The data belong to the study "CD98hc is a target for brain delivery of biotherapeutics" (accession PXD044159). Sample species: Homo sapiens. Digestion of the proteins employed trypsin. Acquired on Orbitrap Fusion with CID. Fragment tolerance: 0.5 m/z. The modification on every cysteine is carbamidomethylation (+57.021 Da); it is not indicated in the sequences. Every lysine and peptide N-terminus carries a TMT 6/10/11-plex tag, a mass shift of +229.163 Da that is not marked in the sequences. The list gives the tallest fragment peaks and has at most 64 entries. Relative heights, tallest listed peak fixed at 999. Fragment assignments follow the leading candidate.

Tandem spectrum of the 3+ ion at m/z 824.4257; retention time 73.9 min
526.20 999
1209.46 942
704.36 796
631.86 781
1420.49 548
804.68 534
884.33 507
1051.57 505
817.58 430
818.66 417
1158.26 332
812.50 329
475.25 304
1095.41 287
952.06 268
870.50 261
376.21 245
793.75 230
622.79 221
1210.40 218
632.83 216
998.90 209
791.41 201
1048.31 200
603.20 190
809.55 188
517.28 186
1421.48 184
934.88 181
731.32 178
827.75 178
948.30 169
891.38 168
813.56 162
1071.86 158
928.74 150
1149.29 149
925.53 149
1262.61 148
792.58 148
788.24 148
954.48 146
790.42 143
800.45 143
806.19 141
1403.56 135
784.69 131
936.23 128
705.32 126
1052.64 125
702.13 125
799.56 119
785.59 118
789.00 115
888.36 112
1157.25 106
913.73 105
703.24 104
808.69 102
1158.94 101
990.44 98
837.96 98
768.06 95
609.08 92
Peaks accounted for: 526.20 y7²⁺, 1209.46 b8, 704.36 y4, 631.86 y9²⁺, 1420.49 b10, 884.33 b13²⁺, 1051.57 y7, 817.58 y5, 475.25 y2, 1095.41 b7, 376.21 y1, 1210.40 b8 M+1, 998.90 b15²⁺, 791.41 y12²⁺, 1048.31 b16²⁺, 603.20 b3, 1421.48 b10 M+1, 934.88 b14²⁺ or y14²⁺, 731.32 b4, 827.75 b12²⁺, 948.30 b6, 891.38 b5, 1071.86 y16²⁺, 1262.61 y9, 954.48 y6, 800.45 y5-NH3, 705.32 y4 M+1, 1052.64 y7 M+1
Candidates, best first:
1. VCNQCGFNPNPHLTQVK - confident, 99%
Monoisotopic mass: 2470.2615 Da; Mass error: -2.5 ppm; Matched intensity: 60%; Backbone bonds with an ion: 13 of 16; Species: Homo sapiens; Measured neutral mass: 2470.255 Da